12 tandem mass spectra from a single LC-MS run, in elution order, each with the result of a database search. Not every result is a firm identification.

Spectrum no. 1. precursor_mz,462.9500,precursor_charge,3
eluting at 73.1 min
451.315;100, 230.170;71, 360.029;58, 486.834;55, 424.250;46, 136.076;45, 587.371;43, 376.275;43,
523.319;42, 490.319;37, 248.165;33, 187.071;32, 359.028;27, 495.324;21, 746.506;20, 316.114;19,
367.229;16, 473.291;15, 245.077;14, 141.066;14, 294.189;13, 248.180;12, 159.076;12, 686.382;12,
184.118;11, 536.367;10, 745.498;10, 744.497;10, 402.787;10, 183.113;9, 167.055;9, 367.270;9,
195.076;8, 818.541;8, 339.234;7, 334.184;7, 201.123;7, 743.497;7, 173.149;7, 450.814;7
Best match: ADEVAPAK(tmt)K(tmt), 0.99
Theoretical neutral mass: 1385.8284 Da; Mass error: -0.2 ppm; Protein: ATP-citrate synthase (ACLY, P53396); Residues: 461-469
Fragment assignments:
451.315;100 (y4++), 230.170;71 (cleaved tag), 360.029;58 (unassigned), 486.834;55 (y5++), 424.250;46 (unassigned), 136.076;45 (unassigned), 587.371;43 (unassigned), 376.275;43 (y1+),
523.319;42 (unassigned), 490.319;37 (unassigned), 248.165;33 (unassigned), 187.071;32 (b2+), 359.028;27 (unassigned), 495.324;21 (unassigned), 746.506;20 (unassigned), 316.114;19 (b3+),
367.229;16 (unassigned), 473.291;15 (unassigned), 245.077;14 (unassigned), 141.066;14 (unassigned), 294.189;13 (unassigned), 248.180;12 (unassigned), 159.076;12 (a2+), 686.382;12 (unassigned),
184.118;11 (unassigned), 536.367;10 (y6++), 745.498;10 (unassigned), 744.497;10 (unassigned), 402.787;10 (y3++), 183.113;9 (unassigned), 167.055;9 (unassigned), 367.270;9 (y2++),
195.076;8 (unassigned), 818.541;8 (unassigned), 339.234;7 (unassigned), 334.184;7 (unassigned), 201.123;7 (unassigned), 743.497;7 (unassigned), 173.149;7 (unassigned), 450.814;7 (unassigned)

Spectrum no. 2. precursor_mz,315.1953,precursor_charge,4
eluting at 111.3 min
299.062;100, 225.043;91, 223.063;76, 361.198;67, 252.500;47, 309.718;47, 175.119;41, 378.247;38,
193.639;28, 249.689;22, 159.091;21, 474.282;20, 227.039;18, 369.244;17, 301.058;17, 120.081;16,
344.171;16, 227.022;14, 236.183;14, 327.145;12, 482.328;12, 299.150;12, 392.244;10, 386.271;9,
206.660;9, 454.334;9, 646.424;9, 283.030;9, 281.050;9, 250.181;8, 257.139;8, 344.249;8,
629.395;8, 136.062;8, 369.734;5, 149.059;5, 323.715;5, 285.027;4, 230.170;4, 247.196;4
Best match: (tmt)-RIFHLWR via the M+1 peak, 0.99
Theoretical neutral mass: 1255.7505 Da; Protein: Unconventional myosin-Ib (MYO1B, O43795); Residues: 916-922
Fragment assignments:
299.062;100 (unassigned), 225.043;91 (unassigned), 223.063;76 (unassigned), 361.198;67 (y2+), 252.500;47 (unassigned), 309.718;47 (unassigned), 175.119;41 (y1+), 378.247;38 (unassigned),
193.639;28 (b1++), 249.689;22 (unassigned), 159.091;21 (immonium W), 474.282;20 (y3+), 227.039;18 (unassigned), 369.244;17 (unassigned), 301.058;17 (unassigned), 120.081;16 (immonium F),
344.171;16 (y2-NH3+), 227.022;14 (unassigned), 236.183;14 (unassigned), 327.145;12 (unassigned), 482.328;12 (b2-NH3+), 299.150;12 (unassigned), 392.244;10 (b4++), 386.271;9 (b1+),
206.660;9 (unassigned), 454.334;9 (unassigned), 646.424;9 (b3+), 283.030;9 (unassigned), 281.050;9 (unassigned), 250.181;8 (b2++), 257.139;8 (unassigned), 344.249;8 (unassigned),
629.395;8 (b3-NH3+), 136.062;8 (unassigned), 369.734;5 (unassigned), 149.059;5 (unassigned), 323.715;5 (b3++), 285.027;4 (unassigned), 230.170;4 (cleaved tag), 247.196;4 (unassigned)

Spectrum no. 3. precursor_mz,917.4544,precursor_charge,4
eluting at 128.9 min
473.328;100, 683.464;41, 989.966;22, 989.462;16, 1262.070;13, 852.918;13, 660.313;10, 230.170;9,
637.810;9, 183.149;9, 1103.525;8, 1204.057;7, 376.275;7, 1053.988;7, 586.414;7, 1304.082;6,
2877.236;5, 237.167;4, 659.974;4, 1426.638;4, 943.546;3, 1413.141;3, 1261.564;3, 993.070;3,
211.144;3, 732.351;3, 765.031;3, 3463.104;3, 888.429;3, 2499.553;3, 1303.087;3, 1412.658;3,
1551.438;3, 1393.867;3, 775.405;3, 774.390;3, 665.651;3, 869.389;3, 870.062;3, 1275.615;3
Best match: (tmt)-RTREEEEDSTIEASDQVSDDTVEMPLPK(tmt) via the M+2 peak, 0.70; or (tmt)-RTREEEEDSTIEASDQ(deam)VSDDTVEMPLPK(tmt) via the M+1 peak, 0.20
Protein: Nucleoprotein TPR (TPR, P12270); Residues: 1830-1857
Fragment assignments (top candidate):
473.328;100 (y2+), 683.464;41 (y4+), 989.966;22 (b15++ M+1), 989.462;16 (b15++), 1262.070;13 (b20++ M+1), 852.918;13 (b12++), 660.313;10 (b15+++ M+1), 230.170;9 (cleaved tag),
637.810;9 (b8++), 183.149;9 (internal-PL-CO), 1103.525;8 (unassigned), 1204.057;7 (b19++), 376.275;7 (y1+), 1053.988;7 (unassigned), 586.414;7 (y3+), 1304.082;6 (unassigned),
2877.236;5 (unassigned), 237.167;4 (y2++), 659.974;4 (b15+++), 1426.638;4 (unassigned), 943.546;3 (y6+), 1413.141;3 (unassigned), 1261.564;3 (b20++), 993.070;3 (unassigned),
211.144;3 (internal-PL), 732.351;3 (unassigned), 765.031;3 (unassigned), 3463.104;3 (unassigned), 888.429;3 (b13++), 2499.553;3 (unassigned), 1303.087;3 (b21-H2O++), 1412.658;3 (unassigned),
1551.438;3 (unassigned), 1393.867;3 (unassigned), 775.405;3 (unassigned), 774.390;3 (unassigned), 665.651;3 (unassigned), 869.389;3 (unassigned), 870.062;3 (unassigned), 1275.615;3 (unassigned)

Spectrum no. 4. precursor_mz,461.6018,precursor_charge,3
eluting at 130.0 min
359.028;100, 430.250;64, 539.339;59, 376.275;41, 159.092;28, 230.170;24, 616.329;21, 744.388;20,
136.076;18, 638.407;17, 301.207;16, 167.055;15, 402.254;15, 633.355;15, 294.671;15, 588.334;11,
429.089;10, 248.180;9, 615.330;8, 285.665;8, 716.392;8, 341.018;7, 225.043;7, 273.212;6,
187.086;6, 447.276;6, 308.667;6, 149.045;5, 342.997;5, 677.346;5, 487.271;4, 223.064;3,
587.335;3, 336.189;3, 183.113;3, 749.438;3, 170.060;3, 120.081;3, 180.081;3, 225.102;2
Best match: (tmt)-AEWQVYK(tmt) via the M+1 peak, 0.99
Theoretical neutral mass: 1380.7807 Da; Protein: Transcription factor A, mitochondrial (TFAM, Q00059); Residues: 105-111
Fragment assignments:
359.028;100 (unassigned), 430.250;64 (b2+), 539.339;59 (y2+), 376.275;41 (y1+), 159.092;28 (immonium W), 230.170;24 (cleaved tag), 616.329;21 (b3+), 744.388;20 (b4+),
136.076;18 (immonium Y), 638.407;17 (y3+), 301.207;16 (b1+), 167.055;15 (unassigned), 402.254;15 (a2+), 633.355;15 (unassigned), 294.671;15 (unassigned), 588.334;11 (a3+),
429.089;10 (unassigned), 248.180;9 (unassigned), 615.330;8 (unassigned), 285.665;8 (unassigned), 716.392;8 (a4+), 341.018;7 (unassigned), 225.043;7 (unassigned), 273.212;6 (a1+),
187.086;6 (unassigned), 447.276;6 (unassigned), 308.667;6 (unassigned), 149.045;5 (unassigned), 342.997;5 (unassigned), 677.346;5 (unassigned), 487.271;4 (unassigned), 223.064;3 (unassigned),
587.335;3 (unassigned), 336.189;3 (unassigned), 183.113;3 (unassigned), 749.438;3 (y4-NH3+), 170.060;3 (unassigned), 120.081;3 (unassigned), 180.081;3 (unassigned), 225.102;2 (unassigned)

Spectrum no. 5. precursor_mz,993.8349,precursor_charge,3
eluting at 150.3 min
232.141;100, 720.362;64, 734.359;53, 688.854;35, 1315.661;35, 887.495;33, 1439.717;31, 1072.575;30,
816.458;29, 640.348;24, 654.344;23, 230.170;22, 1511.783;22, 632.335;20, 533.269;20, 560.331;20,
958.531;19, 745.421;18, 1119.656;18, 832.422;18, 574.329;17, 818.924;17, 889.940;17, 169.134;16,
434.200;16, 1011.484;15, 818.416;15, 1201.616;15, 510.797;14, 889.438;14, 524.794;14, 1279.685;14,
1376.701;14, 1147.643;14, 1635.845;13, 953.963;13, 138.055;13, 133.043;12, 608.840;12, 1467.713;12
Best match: (tmt)-TVRPFSMVC(cam)C(cam)PVNENAAALVVSDGR via the M+1 peak, 0.99
Theoretical neutral mass: 2977.4775 Da; Protein: WD repeat-containing protein 11 (WDR11, Q9BZH6); Residues: 355-379
Fragment assignments:
232.141;100 (y2+), 720.362;64 (unassigned), 734.359;53 (b10++), 688.854;35 (unassigned), 1315.661;35 (y13+), 887.495;33 (y9+), 1439.717;31 (a10+), 1072.575;30 (y11+),
816.458;29 (y8+), 640.348;24 (unassigned), 654.344;23 (b9++), 230.170;22 (cleaved tag), 1511.783;22 (y15+), 632.335;20 (y6+), 533.269;20 (y5+), 560.331;20 (unassigned),
958.531;19 (y10+), 745.421;18 (y7+), 1119.656;18 (a8+), 832.422;18 (b12++), 574.329;17 (b8++), 818.924;17 (unassigned), 889.940;17 (b13++ M+1), 169.134;16 (unassigned),
434.200;16 (y4+), 1011.484;15 (unassigned), 818.416;15 (unassigned), 1201.616;15 (y12+), 510.797;14 (unassigned), 889.438;14 (b13++), 524.794;14 (b7++), 1279.685;14 (unassigned),
1376.701;14 (unassigned), 1147.643;14 (b8+), 1635.845;13 (unassigned), 953.963;13 (b14++), 138.055;13 (unassigned), 133.043;12 (immonium C(cam)), 608.840;12 (unassigned), 1467.713;12 (b10+)

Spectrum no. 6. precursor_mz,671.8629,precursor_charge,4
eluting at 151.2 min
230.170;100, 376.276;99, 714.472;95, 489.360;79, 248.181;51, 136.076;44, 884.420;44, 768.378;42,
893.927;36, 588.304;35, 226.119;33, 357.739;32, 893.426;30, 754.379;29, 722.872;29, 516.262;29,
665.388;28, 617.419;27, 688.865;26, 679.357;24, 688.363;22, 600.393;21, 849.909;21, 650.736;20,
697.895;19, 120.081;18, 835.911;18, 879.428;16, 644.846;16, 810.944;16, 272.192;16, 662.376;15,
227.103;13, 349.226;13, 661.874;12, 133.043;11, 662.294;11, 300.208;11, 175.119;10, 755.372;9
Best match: (tmt)-GNDQVRFELSC(cam)YSLAPQIK(tmt) via the M+1 peak, 0.99
Theoretical neutral mass: 2682.4205 Da; Protein: Argininosuccinate synthase (ASS1, P00966); Residues: 122-140
Fragment assignments:
230.170;100 (cleaved tag), 376.276;99 (y1+), 714.472;95 (y4+), 489.360;79 (y2+), 248.181;51 (unassigned), 136.076;44 (immonium Y), 884.420;44 (b13-H2O++), 768.378;42 (b11++),
893.927;36 (b13++ M+1), 588.304;35 (b8++), 226.119;33 (internal-PQ), 357.739;32 (y4++), 893.426;30 (b13++), 754.379;29 (unassigned), 722.872;29 (unassigned), 516.262;29 (b3+),
665.388;28 (unassigned), 617.419;27 (y3+), 688.865;26 (b10++ M+1), 679.357;24 (b10-H2O++), 688.363;22 (b10++), 600.393;21 (y3-NH3+), 849.909;21 (b12++), 650.736;20 (unassigned),
697.895;19 (unassigned), 120.081;18 (immonium F), 835.911;18 (unassigned), 879.428;16 (unassigned), 644.846;16 (b9++), 810.944;16 (unassigned), 272.192;16 (unassigned), 662.376;15 (unassigned),
227.103;13 (unassigned), 349.226;13 (y4-NH3++), 661.874;12 (unassigned), 133.043;11 (immonium C(cam)), 662.294;11 (unassigned), 300.208;11 (unassigned), 175.119;10 (unassigned), 755.372;9 (unassigned)

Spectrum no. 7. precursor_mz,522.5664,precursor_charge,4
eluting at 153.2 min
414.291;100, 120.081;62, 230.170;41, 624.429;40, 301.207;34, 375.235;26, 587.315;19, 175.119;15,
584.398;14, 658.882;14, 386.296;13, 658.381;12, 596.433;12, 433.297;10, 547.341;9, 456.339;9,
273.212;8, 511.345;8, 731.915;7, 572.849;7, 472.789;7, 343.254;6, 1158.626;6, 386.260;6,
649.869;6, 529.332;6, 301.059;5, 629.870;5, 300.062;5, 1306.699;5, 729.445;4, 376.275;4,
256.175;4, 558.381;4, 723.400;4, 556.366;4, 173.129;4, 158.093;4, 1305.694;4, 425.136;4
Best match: (tmt)-AIPLFGNSLK(tmt)PDSLR via the M+1 peak, 0.99
Theoretical neutral mass: 2085.2352 Da; Protein: Aldo-keto reductase family 7 member A3 (AKR7A3, O95154); Residues: 78-92
Fragment assignments:
414.291;100 (b2+), 120.081;62 (immonium F), 230.170;41 (cleaved tag), 624.429;40 (b4+), 301.207;34 (b1+), 375.235;26 (y3+), 587.315;19 (y5+), 175.119;15 (y1+),
584.398;14 (unassigned), 658.882;14 (y10++ M+1), 386.296;13 (a2+), 658.381;12 (y10++), 596.433;12 (a4+), 433.297;10 (unassigned), 547.341;9 (unassigned), 456.339;9 (unassigned),
273.212;8 (a1+), 511.345;8 (b3+), 731.915;7 (y11++), 572.849;7 (y8++), 472.789;7 (y6++), 343.254;6 (unassigned), 1158.626;6 (unassigned), 386.260;6 (unassigned),
649.869;6 (y10-NH3++), 529.332;6 (y7++), 301.059;5 (unassigned), 629.870;5 (y9++), 300.062;5 (unassigned), 1306.699;5 (unassigned), 729.445;4 (unassigned), 376.275;4 (unassigned),
256.175;4 (unassigned), 558.381;4 (internal-SLK(tmt)), 723.400;4 (y11-NH3++), 556.366;4 (unassigned), 173.129;4 (unassigned), 158.093;4 (y1-NH3+), 1305.694;4 (unassigned), 425.136;4 (unassigned)

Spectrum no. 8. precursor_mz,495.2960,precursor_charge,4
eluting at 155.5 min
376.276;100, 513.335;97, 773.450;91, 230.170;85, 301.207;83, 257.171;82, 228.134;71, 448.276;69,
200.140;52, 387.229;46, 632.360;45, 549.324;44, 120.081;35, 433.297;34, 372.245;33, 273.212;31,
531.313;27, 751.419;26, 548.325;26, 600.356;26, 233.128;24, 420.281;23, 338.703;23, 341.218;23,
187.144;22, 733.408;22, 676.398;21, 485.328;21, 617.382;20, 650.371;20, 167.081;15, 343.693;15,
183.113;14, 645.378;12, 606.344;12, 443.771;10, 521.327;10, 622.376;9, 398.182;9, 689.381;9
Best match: (tmt)-AFTTTLNLLPYHK(tmt) via the M+1 peak, 0.99
Theoretical neutral mass: 1976.1501 Da; Protein: Nardilysin (NRDC, O43847); Residues: 1136-1148
Fragment assignments:
376.276;100 (y1+), 513.335;97 (y2+), 773.450;91 (y4+), 230.170;85 (cleaved tag), 301.207;83 (b1+), 257.171;82 (y2++), 228.134;71 (internal-LN), 448.276;69 (b2+),
200.140;52 (internal-LN-CO), 387.229;46 (y4++), 632.360;45 (b4-H2O+), 549.324;44 (b3+), 120.081;35 (immonium F), 433.297;34 (unassigned), 372.245;33 (unassigned), 273.212;31 (a1+),
531.313;27 (b3-H2O+), 751.419;26 (b5+), 548.325;26 (unassigned), 600.356;26 (unassigned), 233.128;24 (unassigned), 420.281;23 (a2+), 338.703;23 (y3++), 341.218;23 (internal-LNL),
187.144;22 (unassigned), 733.408;22 (b5-H2O+), 676.398;21 (y3+), 485.328;21 (unassigned), 617.382;20 (unassigned), 650.371;20 (b4+), 167.081;15 (unassigned), 343.693;15 (unassigned),
183.113;14 (unassigned), 645.378;12 (unassigned), 606.344;12 (unassigned), 443.771;10 (y5++), 521.327;10 (a3+), 622.376;9 (a4+), 398.182;9 (internal-PYH), 689.381;9 (unassigned)

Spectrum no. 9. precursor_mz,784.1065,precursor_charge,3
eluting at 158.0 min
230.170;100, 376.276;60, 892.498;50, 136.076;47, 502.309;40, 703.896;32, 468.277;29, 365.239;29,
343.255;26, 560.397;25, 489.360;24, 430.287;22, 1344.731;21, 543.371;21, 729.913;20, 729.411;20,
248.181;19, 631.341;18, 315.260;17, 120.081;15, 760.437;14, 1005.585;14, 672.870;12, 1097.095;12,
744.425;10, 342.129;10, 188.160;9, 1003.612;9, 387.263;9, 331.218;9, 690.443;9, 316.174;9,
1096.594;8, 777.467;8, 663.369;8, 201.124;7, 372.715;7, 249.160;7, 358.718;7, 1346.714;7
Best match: (tmt)-LSLFSDLPEDTELQRK(tmt) via the M+1 peak, 0.99
Theoretical neutral mass: 2348.2993 Da; Protein: Rhotekin (RTKN, Q9BST9); Residues: 29-44
Fragment assignments:
230.170;100 (cleaved tag), 376.276;60 (y1+), 892.498;50 (b6+), 136.076;47 (unassigned), 502.309;40 (y6++), 703.896;32 (unassigned), 468.277;29 (unassigned), 365.239;29 (unassigned),
343.255;26 (b1+), 560.397;25 (unassigned), 489.360;24 (unassigned), 430.287;22 (b2+), 1344.731;21 (y9+), 543.371;21 (b3+), 729.913;20 (y10++ M+1), 729.411;20 (y10++),
248.181;19 (unassigned), 631.341;18 (unassigned), 315.260;17 (a1+), 120.081;15 (immonium F), 760.437;14 (unassigned), 1005.585;14 (b7+), 672.870;12 (y9++), 1097.095;12 (unassigned),
744.425;10 (unassigned), 342.129;10 (internal-PED), 188.160;9 (unassigned), 1003.612;9 (y6+), 387.263;9 (y4++), 331.218;9 (unassigned), 690.443;9 (b4+), 316.174;9 (unassigned),
1096.594;8 (unassigned), 777.467;8 (b5+), 663.369;8 (unassigned), 201.124;7 (internal-SL), 372.715;7 (unassigned), 249.160;7 (unassigned), 358.718;7 (unassigned), 1346.714;7 (b10+)

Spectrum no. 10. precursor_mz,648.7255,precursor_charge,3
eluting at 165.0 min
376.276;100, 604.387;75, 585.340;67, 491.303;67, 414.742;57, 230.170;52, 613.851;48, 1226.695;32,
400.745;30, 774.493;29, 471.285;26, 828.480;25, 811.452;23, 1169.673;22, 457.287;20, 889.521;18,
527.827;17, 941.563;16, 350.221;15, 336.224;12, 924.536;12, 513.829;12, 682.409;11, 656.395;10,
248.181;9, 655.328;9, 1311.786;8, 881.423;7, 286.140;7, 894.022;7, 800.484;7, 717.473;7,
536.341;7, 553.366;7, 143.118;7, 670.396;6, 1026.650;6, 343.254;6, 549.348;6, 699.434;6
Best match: (tmt)-IRAEELLDGILDK(tmt) via the M+1 peak, 0.99
Theoretical neutral mass: 1942.1505 Da; Protein: N-acetylneuraminate lyase (NPL, Q9BXD5); Residues: 153-165
Fragment assignments:
376.276;100 (y1+), 604.387;75 (y3+), 585.340;67 (b8++), 491.303;67 (y2+), 414.742;57 (b5++), 230.170;52 (cleaved tag), 613.851;48 (b9++), 1226.695;32 (b9+),
400.745;30 (unassigned), 774.493;29 (y5+), 471.285;26 (b6++), 828.480;25 (b5+), 811.452;23 (b5-NH3+), 1169.673;22 (b8+), 457.287;20 (unassigned), 889.521;18 (y6+),
527.827;17 (b7++), 941.563;16 (b6+), 350.221;15 (b4++), 336.224;12 (unassigned), 924.536;12 (b6-NH3+), 513.829;12 (unassigned), 682.409;11 (b4-NH3+), 656.395;10 (unassigned),
248.181;9 (unassigned), 655.328;9 (unassigned), 1311.786;8 (unassigned), 881.423;7 (unassigned), 286.140;7 (internal-LDG), 894.022;7 (unassigned), 800.484;7 (a5+), 717.473;7 (y4+),
536.341;7 (unassigned), 553.366;7 (b3-NH3+), 143.118;7 (unassigned), 670.396;6 (b10++), 1026.650;6 (unassigned), 343.254;6 (b1+), 549.348;6 (unassigned), 699.434;6 (b4+)

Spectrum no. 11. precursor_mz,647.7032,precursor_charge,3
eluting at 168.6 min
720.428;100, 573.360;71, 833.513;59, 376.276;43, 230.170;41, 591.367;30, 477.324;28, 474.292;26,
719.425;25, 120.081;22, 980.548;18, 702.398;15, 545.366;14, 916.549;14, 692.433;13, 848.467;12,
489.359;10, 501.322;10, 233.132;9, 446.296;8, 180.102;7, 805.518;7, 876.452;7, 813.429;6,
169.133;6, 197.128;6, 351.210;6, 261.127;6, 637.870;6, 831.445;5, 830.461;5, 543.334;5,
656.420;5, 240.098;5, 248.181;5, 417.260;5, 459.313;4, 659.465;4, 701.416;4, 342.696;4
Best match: (tmt)-PFVFLM(ox)IEQNTK(tmt), 0.99
Theoretical neutral mass: 1940.0847 Da; Mass error: +1.6 ppm; Protein: Alpha-1-antitrypsin (SERPINA1, P01009); Residues: 393-404
Fragment assignments:
720.428;100 (b4+), 573.360;71 (b3+), 833.513;59 (b5+), 376.276;43 (y1+), 230.170;41 (cleaved tag), 591.367;30 (y3+), 477.324;28 (y2+), 474.292;26 (b2+),
719.425;25 (y4+), 120.081;22 (immonium F), 980.548;18 (b6+), 702.398;15 (y4-NH3+), 545.366;14 (a3+), 916.549;14 (b6-CH4SO+), 692.433;13 (a4+), 848.467;12 (y5+),
489.359;10 (unassigned), 501.322;10 (unassigned), 233.132;9 (internal-LM(ox)-CO), 446.296;8 (a2+), 180.102;7 (unassigned), 805.518;7 (a5+), 876.452;7 (unassigned), 813.429;6 (unassigned),
169.133;6 (unassigned), 197.128;6 (unassigned), 351.210;6 (y4-H2O++), 261.127;6 (internal-LM(ox)), 637.870;6 (unassigned), 831.445;5 (y5-NH3+), 830.461;5 (y5-H2O+), 543.334;5 (unassigned),
656.420;5 (unassigned), 240.098;5 (unassigned), 248.181;5 (unassigned), 417.260;5 (unassigned), 459.313;4 (y2-H2O+), 659.465;4 (unassigned), 701.416;4 (y4-H2O+), 342.696;4 (unassigned)

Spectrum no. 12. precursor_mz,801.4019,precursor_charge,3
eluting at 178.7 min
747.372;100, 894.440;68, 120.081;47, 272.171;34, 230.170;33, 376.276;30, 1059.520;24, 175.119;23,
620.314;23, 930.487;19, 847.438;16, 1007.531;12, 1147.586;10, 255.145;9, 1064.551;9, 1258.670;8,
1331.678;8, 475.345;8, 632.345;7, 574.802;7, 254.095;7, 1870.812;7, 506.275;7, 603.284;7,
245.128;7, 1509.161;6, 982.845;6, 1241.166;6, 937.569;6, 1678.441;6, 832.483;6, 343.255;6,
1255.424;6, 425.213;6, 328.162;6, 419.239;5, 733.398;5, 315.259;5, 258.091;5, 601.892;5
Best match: (tmt)-LSSDDFLGTLEM(ox)NLNSFPR via the M+1 peak, 0.99
Theoretical neutral mass: 2400.1834 Da; Protein: Fer-1-like protein 6 (FER1L6, Q2WGJ9); Residues: 1702-1720
Fragment assignments:
747.372;100 (b5+), 894.440;68 (b6+), 120.081;47 (immonium F), 272.171;34 (y2+), 230.170;33 (cleaved tag), 376.276;30 (unassigned), 1059.520;24 (y9-CH4SO+), 175.119;23 (y1+),
620.314;23 (y5+), 930.487;19 (unassigned), 847.438;16 (y7+), 1007.531;12 (b7+), 1147.586;10 (b9-H2O+), 255.145;9 (y2-NH3+), 1064.551;9 (b8+), 1258.670;8 (unassigned),
1331.678;8 (unassigned), 475.345;8 (unassigned), 632.345;7 (b4+), 574.802;7 (unassigned), 254.095;7 (unassigned), 1870.812;7 (unassigned), 506.275;7 (y4+), 603.284;7 (y5-NH3+),
245.128;7 (y4-NH3++), 1509.161;6 (unassigned), 982.845;6 (unassigned), 1241.166;6 (unassigned), 937.569;6 (unassigned), 1678.441;6 (unassigned), 832.483;6 (unassigned), 343.255;6 (b1+),
1255.424;6 (unassigned), 425.213;6 (unassigned), 328.162;6 (unassigned), 419.239;5 (y3+), 733.398;5 (y6+), 315.259;5 (a1+), 258.091;5 (unassigned), 601.892;5 (unassigned)

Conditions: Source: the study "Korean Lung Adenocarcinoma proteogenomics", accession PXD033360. The origin of the sample is Homo sapiens. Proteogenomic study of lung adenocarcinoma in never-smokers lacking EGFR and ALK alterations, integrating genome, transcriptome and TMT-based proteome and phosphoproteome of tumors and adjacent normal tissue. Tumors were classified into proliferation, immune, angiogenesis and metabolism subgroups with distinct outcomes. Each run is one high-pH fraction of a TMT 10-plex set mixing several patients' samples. Proteolysis was carried out with trypsin. Mass spectrometer Q Exactive, fragmentation HCD.